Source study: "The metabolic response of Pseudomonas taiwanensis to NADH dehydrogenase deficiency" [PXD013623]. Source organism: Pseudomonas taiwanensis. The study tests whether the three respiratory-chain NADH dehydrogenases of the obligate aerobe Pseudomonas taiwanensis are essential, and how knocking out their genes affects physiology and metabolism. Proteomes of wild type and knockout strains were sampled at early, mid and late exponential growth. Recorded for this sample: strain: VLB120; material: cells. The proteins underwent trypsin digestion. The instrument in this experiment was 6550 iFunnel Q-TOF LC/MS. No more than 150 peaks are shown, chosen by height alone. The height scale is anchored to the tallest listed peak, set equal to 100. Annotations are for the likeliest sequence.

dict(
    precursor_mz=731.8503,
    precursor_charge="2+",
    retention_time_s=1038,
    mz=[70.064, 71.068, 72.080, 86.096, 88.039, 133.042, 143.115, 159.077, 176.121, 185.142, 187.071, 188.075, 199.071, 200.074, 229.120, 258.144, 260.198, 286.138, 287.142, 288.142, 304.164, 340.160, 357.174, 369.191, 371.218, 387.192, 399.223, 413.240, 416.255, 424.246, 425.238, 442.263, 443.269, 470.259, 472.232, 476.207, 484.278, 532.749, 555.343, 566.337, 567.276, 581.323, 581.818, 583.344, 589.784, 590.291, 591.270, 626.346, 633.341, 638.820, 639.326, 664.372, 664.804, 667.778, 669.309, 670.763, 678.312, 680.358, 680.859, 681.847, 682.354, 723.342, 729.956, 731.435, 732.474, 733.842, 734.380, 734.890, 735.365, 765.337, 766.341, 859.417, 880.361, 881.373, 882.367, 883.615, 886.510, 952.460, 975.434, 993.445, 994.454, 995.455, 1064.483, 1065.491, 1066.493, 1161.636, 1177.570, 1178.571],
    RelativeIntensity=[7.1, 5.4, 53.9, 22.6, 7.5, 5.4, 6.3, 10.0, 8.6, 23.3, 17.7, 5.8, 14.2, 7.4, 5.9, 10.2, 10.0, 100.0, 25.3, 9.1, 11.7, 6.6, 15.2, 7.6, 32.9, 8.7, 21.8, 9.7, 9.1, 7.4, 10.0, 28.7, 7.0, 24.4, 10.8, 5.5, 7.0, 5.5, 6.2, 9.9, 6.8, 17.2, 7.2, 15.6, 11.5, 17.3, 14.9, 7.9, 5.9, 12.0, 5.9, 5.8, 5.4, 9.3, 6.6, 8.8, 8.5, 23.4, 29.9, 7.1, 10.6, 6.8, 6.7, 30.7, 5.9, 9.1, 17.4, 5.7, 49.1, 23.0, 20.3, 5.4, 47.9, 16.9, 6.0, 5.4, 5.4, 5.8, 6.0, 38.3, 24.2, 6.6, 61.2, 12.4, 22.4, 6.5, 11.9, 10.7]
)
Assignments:
286.138 → b3
1064.483 → y10
72.080 → Imm-V
880.361 → y8
993.445 → y9
442.263 → a5
287.142 → b3 13C
470.259 → b5
994.454 → y9 13C
680.358 → b7-18
765.337 → y7
86.096 → Imm-L/I
399.223 → b4
766.341 → y7 13C
187.071 → b2
583.344 → b6
591.270 → y5
1065.491 → y10 13C
638.820 → y12^2
1177.570 → y11
304.164 → y2
1178.571 → y11 13C
258.144 → a3
159.077 → a2
413.240 → int EVIA
678.312 → y6
88.039 → Imm-D
443.269 → a5 13C
723.342 → parent-17^2
995.455 → y9 13C2
975.434 → y9-18
639.326 → y12^2 13C
229.120 → int EV
188.075 → b2 13C
532.749 → y10^2
Proposed sequence: GEVIALDSSTGEER
Estimated probability: 99%
Runners-up: none
Mods: none | Theoretical neutral mass: 1461.6947 Da | Explained intensity: 55% | Cleavages seen: 9 of 13 | Source protein: Outer membrane protein assembly factor BamB (bamB, A0ABR6V545) | Position in protein: 125-138 | Precursor neutral mass: 1461.686 Da | Residues the ladder does not order: G1-E2, T10-E12, E13-R14